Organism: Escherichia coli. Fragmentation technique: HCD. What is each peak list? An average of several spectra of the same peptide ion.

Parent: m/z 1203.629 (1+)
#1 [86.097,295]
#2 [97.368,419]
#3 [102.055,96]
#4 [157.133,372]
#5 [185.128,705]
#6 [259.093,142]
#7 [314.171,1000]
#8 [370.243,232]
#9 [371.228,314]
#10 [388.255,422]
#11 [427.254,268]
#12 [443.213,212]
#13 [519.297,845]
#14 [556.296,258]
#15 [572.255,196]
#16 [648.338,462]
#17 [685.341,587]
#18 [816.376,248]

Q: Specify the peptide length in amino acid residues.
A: 10 residues in total.

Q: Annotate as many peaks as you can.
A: y3 at 388.255, y4 at 519.297, y5 at 648.338, b2 at 185.128, b3 at 314.171, b4 at 427.254, b5 at 556.296, b6 at 685.341, b7 at 816.376, y3-H2O at 370.243, a2 at 157.133, internal-EE at 259.093, imm(L/I) at 86.097, imm(E) at 102.055

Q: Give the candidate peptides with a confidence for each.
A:
1. ALEIEEMQLK, probability 99%

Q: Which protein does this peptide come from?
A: DNA-directed RNA polymerase subunit beta (rpoB, P0A8V2), residues 945 to 954.